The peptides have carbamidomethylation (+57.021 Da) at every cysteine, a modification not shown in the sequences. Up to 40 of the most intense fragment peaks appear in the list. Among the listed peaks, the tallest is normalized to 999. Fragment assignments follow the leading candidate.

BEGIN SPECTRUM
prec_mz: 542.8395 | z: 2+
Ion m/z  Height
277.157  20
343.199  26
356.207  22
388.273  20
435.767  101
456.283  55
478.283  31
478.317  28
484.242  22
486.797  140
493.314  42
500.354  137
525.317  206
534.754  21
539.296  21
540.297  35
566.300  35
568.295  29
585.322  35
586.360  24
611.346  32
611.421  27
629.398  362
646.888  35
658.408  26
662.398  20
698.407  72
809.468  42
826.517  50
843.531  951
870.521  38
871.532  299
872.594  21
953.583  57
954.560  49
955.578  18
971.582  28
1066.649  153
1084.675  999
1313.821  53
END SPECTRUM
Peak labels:
m/z 1084.675: p
m/z 843.531: y6
m/z 629.398: y5
m/z 500.354: y4
m/z 698.407: b5
m/z 953.583: y7-H2O
m/z 456.283: b3
m/z 954.560: y7-NH3
m/z 585.322: b4
m/z 568.295: b4-NH3
m/z 971.582: y7
m/z 343.199: internal QK[hydroxyisobutyryl]
Best hit: LQK[hydroxyisobutyryl]EILVR
Estimated confidence: 90%
Not ruled out: -
Modifications: hydroxyisobutyrylation on K3
Molecular formula: C49H89N13O14
Mass error: -0.7 ppm
Matched intensity: 64%
Bond coverage: 5 of 7
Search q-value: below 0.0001
Protein match: D-aspartate oxidase (Ddo, Q922Z0)
Taxon: Mus musculus
Neutral mass: 1083.664 Da
Stretches of unproven order: L6-R8

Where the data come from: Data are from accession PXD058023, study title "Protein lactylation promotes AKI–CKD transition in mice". This sample is of Mus musculus origin. Conditions of this sample: material: kidney. enzyme=trypsin. Instrument | timsTOF Pro. The software merged each recognised isotope cluster into one peak at charge 1.